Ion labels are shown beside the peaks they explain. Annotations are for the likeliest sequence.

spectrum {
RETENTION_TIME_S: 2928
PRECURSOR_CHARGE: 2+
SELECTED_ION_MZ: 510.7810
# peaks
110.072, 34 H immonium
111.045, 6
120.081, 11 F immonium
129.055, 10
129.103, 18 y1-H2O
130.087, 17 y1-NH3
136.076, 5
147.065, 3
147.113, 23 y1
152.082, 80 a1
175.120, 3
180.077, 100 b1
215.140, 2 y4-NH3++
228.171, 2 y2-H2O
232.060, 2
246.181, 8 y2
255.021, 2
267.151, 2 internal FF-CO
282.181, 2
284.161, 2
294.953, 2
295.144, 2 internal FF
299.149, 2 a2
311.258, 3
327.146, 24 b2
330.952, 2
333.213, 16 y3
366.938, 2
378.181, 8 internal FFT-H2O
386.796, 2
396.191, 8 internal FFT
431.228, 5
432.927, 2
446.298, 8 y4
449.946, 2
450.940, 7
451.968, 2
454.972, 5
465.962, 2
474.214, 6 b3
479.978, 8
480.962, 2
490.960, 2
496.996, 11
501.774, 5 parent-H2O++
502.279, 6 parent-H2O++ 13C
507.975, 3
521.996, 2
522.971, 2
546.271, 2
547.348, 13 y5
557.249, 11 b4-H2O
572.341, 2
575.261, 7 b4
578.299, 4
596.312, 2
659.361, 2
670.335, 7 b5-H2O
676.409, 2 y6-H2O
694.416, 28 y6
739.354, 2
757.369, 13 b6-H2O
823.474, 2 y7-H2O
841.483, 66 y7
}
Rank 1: (ac)-HFFTLSVK (prob. 99%)
Modifications: acetylation on the N-terminus
Precursor mass error: +3.4 ppm
Cleavages seen: 7 of 7
Protein: Suppressor of cytokine signaling 3 (SOCS3, O14543)
Residues: 78-85

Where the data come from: The sample was sourced from Homo sapiens. The proteins had been digested by trypsin. Fragmentation used: HCD.